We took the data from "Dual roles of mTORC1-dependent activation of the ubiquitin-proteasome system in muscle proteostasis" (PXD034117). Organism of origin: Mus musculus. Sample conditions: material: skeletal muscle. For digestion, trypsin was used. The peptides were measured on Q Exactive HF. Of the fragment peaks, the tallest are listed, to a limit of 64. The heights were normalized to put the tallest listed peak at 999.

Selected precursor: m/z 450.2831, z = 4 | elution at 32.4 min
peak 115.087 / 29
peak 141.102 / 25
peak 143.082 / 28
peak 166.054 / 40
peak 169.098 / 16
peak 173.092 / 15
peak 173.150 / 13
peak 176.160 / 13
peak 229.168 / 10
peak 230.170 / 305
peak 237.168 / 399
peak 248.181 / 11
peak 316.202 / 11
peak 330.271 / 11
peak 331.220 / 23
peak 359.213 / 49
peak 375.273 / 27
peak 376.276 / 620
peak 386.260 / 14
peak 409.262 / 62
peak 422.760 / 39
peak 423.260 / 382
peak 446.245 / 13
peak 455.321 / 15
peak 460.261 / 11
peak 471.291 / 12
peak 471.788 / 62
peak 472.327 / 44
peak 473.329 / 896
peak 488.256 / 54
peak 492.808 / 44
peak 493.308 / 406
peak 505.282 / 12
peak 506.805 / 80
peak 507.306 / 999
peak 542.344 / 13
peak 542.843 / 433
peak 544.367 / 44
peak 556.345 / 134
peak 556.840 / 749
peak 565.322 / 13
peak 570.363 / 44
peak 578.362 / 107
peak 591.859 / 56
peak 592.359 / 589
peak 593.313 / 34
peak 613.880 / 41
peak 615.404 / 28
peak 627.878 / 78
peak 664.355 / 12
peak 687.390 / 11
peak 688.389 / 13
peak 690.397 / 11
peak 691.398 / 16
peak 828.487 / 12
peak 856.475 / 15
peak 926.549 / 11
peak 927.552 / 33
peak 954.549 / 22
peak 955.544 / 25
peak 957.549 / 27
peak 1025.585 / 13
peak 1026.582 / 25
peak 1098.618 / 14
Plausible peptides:
- [TMT6plex]-EEK[TMT6plex]PAVAAAPK[TMT6plex] [high, 99%]
Mods: a TMT 6/10/11-plex tag on the N-terminus, a TMT 6/10/11-plex tag on K3 and a TMT 6/10/11-plex tag on K11
Formula: C73[13C]12H143N16[15N]3O22
Mass error: +3.6 ppm
Cleavages seen: 10 of 10
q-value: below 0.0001
Taxon: Mus musculus
Neutral mass: 1797.103 Da
Order not shown by the fragments: none
Annotation:
115.087	int. AA-28
141.102	int. PA-28
143.082	int. AA
169.098	int. PA
230.170	cleaved tag
237.168	y2^2
331.220	a1
359.213	b1
376.276	y1
423.260	b3^2
455.321	y2-18
460.261	a2
471.788	b4^2
473.329	y2
488.256	b2
507.306	b5^2
544.367	y3
556.840	b6^2
592.359	b7^2
615.404	y4
627.878	b8^2
828.487	b3-17